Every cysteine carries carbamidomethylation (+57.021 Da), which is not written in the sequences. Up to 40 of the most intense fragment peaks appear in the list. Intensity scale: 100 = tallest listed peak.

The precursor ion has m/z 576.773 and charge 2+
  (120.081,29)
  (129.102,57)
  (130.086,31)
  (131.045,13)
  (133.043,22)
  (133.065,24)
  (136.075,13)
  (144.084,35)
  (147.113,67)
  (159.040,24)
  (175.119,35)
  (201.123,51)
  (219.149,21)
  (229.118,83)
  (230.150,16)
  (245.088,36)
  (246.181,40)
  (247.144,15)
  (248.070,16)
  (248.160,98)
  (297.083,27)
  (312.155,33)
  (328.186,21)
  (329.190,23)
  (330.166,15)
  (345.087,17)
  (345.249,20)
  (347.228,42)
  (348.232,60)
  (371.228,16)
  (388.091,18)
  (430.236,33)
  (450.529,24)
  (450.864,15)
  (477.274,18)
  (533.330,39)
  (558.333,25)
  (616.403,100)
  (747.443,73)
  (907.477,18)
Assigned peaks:
* 147.113 = y(1) +K
* 246.181 = y(2) +V
* 345.249 = y(3) +V
* 616.403 = y(6) +GTL
* 747.443 = y(7) +M
* 907.477 = y(8) +C
* 159.040 = b(1) +(carb)-D
* 129.102 = y(1)-H2O
* 130.086 = y(1)-NH3
* 388.091 = b(3)-H2O
* 131.045 = a(1)
* 371.228 = internal-GTLV
* 133.043 = Imm-C(cam)
Peptide call: (carb)-DSCMGTLVVK
Assignment confidence: strong, 85%
Modified residues: carbamylation on the N-terminus
Elemental formula: C46H81N13O17S2
Theoretical neutral mass: 1151.5315 Da
Share of listed intensity explained: 37%
Cleavages seen: 7 of 9
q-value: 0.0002

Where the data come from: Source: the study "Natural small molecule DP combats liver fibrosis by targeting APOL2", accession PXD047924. Source organism: Homo sapiens. Conditions of this sample: strain: LX-2; material: hepatic stellate cells (live-cell labeling); comparison: 10 µM DP-PT probe versus no-probe control. Digestion of the proteins employed trypsin. Instrument: Q Exactive (fragmentation by HCD).